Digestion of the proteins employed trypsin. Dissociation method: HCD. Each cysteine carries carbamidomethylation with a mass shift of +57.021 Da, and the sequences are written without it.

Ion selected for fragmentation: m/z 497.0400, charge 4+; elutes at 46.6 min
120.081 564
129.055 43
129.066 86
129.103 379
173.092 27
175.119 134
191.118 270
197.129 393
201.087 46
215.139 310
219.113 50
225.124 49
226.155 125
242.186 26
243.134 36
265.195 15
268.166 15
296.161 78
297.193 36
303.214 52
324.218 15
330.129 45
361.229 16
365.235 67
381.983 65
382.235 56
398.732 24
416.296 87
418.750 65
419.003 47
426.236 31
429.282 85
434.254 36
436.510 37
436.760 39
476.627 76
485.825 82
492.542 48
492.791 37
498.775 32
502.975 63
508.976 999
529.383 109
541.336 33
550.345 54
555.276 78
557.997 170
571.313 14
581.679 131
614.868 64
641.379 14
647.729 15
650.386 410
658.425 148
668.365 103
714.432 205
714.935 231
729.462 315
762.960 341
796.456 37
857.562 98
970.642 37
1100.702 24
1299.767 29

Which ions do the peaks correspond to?
imm F	120.081
int. AE-CO	173.092
y1	175.119
int. AF-CO	191.118
int. AE	201.087
a2	215.139
int. AF	219.113
b2-H2O	225.124
int. PK	226.155
int. LK	242.186
b2	243.134
y4++	265.195
b3-H2O	296.161
int. PKA	297.193
y2	303.214
y8+++	324.218
int. AEE	330.129
y6++	365.235
y3	416.296
y14++++	418.750
y14++++ M+1	419.003
int. PKAE	426.236
y7++	429.282
y15++++	436.510
y15++++ M+1	436.760
y12+++	476.627
y8++	485.825
precursor-H2O++++	492.542
precursor-H2O++++ M+1	492.791
y13+++	508.976
y4	529.383
y9-H2O++	541.336
y9++	550.345
int. PKAEE	555.276
y14+++	557.997
y15+++	581.679
y10++	614.868
y11-H2O++	641.379
y11++	650.386
y5	658.425
int. PKAEEL	668.365
y12++	714.432
y12++ M+1	714.935
y6	729.462
y13++	762.960
y7	857.562
y8	970.642
y11	1299.767

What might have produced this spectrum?
  EIAFPKAEELKAELLKR - 0.99